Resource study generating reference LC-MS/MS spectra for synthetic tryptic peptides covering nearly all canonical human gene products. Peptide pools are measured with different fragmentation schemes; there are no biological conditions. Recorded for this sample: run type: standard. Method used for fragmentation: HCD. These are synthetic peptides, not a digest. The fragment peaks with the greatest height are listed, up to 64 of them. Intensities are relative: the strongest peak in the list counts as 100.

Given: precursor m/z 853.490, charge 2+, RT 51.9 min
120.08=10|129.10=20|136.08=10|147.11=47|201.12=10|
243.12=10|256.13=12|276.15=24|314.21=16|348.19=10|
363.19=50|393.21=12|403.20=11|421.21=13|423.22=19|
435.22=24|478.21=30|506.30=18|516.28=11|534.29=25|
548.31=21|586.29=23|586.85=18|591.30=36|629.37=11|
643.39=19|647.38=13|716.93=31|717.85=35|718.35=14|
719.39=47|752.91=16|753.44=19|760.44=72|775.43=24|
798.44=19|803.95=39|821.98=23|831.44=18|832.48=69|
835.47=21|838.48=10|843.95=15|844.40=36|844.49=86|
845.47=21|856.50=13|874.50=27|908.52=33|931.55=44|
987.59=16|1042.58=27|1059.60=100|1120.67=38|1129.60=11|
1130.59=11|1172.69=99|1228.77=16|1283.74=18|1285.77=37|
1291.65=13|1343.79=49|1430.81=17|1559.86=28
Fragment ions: y1 (147.11); y2 (276.15); y3 (363.19); y4 (478.21); y5 (591.30); y6 (719.39); y7 (832.48); y8 (931.55); y9 (1059.60); y10 (1172.69); y10^2+ (586.85); y11 (1285.77); y11^2+ (643.39); y12^2+ (716.93); y13^2+ (760.44); y14^2+ (803.95); b4 (421.21); b5 (534.29); b6 (647.38); b7 (775.43); b8 (874.50); b9 (987.59); b11 (1228.77); b12 (1343.79); b14 (1559.86); y1-H2O (129.10); y9-NH3 (1042.58); b3-H2O (256.13); b4-H2O (403.20); b5-H2O (516.28); b6-H2O (629.37); b8-H2O (856.50); a4 (393.21); a5 (506.30); precursor-H2O^2+ (844.49); int(SFL) (348.19); int(SSFL) (435.22); imm(F) (120.08)
ID: VSSFLLQVLKLDSEK
Match probability: 99%
Not ruled out: none
Modified residues: none
Chemical formula: C78H132N18O24
Calculated mass: 1704.9662 Da
Matched intensity: 71%
Precursor neutral mass: 1704.965 Da